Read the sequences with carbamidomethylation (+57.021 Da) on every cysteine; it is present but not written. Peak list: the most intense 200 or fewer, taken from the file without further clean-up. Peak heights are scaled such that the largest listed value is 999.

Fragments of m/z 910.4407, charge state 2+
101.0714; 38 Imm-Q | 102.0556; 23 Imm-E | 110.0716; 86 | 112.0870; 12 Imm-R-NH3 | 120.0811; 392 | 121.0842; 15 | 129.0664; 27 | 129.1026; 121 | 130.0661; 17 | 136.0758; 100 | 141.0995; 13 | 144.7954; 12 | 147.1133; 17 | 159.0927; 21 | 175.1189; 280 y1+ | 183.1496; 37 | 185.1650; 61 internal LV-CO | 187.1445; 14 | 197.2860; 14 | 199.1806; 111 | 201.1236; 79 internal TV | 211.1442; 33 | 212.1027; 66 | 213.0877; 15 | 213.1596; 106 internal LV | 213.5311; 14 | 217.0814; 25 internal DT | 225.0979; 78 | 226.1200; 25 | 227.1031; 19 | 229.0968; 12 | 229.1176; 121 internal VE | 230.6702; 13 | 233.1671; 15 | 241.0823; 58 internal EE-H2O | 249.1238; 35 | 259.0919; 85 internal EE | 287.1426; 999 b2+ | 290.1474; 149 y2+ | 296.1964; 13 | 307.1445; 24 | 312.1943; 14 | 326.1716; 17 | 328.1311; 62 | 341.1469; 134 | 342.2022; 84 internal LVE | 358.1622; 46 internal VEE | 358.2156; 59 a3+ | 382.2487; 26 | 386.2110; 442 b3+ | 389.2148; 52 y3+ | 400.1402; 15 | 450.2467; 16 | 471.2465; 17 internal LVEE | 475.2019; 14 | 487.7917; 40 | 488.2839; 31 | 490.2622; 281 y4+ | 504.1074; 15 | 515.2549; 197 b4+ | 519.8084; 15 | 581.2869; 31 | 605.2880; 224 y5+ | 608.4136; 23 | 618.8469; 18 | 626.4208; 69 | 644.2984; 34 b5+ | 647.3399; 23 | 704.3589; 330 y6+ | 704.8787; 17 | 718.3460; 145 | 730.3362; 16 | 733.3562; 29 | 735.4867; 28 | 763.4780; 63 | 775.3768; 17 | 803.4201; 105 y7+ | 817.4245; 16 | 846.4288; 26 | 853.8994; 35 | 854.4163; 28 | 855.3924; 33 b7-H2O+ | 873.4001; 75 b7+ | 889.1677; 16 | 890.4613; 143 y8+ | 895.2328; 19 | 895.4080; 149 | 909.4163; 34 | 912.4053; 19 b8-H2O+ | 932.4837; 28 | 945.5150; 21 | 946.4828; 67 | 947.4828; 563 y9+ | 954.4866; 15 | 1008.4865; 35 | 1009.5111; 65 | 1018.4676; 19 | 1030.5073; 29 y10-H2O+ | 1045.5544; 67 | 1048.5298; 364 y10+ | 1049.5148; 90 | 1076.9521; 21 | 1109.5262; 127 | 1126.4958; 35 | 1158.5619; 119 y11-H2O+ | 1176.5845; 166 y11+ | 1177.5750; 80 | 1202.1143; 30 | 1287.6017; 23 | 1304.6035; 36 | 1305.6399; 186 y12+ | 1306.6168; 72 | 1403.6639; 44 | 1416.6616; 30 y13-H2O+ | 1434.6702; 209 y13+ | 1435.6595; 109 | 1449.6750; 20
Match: (ac)-MLVEEQTGSVVDTVDR - 99%
Theoretical neutral mass: 1818.8669 Da
Intensity explained: 62%
Backbone bonds with an ion: 14 of 15
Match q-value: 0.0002
Source protein: Flagellar attachment zone protein 1 conserved domain-containing protein (Tb03.27F10.360, Q57WY4)
Neutral mass: 1818.867 Da

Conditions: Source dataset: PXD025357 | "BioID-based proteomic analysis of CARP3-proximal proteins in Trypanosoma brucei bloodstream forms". The biological source of the sample is Trypanosoma brucei. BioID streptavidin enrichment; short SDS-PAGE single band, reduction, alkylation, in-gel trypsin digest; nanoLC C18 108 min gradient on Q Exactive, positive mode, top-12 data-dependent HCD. The sample: material: cells; time: bloodstream form. The digest was prepared with trypsin. Acquisition instrument: Q Exactive. These are deconvoluted peaks, so an ion of higher charge, the precursor included, can appear at its 1+ m/z.